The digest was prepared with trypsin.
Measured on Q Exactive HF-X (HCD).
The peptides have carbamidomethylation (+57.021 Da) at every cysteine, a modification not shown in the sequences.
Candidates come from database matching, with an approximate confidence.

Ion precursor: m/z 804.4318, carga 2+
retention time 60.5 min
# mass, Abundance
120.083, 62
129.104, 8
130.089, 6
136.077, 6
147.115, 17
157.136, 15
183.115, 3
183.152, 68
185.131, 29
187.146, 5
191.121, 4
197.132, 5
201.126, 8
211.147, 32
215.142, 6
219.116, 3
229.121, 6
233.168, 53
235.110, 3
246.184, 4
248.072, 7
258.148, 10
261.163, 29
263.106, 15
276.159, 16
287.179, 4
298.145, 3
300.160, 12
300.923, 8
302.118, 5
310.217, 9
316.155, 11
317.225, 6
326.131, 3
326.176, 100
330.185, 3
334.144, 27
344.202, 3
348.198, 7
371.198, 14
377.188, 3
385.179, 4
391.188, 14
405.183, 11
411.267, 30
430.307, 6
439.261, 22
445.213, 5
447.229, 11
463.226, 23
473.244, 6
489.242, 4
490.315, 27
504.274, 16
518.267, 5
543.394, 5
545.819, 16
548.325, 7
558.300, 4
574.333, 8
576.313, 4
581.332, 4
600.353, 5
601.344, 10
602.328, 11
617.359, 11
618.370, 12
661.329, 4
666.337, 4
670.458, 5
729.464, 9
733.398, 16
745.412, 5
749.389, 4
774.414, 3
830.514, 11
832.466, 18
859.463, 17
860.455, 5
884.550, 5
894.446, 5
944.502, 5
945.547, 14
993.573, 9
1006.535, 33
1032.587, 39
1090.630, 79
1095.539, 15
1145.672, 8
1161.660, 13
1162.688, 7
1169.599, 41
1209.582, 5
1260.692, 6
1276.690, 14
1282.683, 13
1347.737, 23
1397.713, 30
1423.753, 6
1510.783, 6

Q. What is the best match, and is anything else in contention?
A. PLDIYFNQLLDEK
ID confidence: 99%

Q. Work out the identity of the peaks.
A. 147.115 = y(1) +K, 276.159 = y(2) +E, 391.188 = y(3) +D, 504.274 = y(4) +L, 617.359 = y(5) +L, 745.412 = y(6) +Q, 859.463 = y(7) +N, 1006.535 = y(8) +F, 1169.599 = y(9) +Y, 1282.683 = y(10) +I, 1397.713 = y(11) +D, 211.147 = b(2) +PL, 326.176 = b(3) +D, 439.261 = b(4) +I, 602.328 = b(5) +Y, 129.104 = y(1)-H2O, 130.089 = y(1)-NH3, 258.148 = y(2)-H2O, 183.152 = a(2), 411.267 = a(4), 574.333 = a(5), 120.083 = imm F, 136.077 = imm Y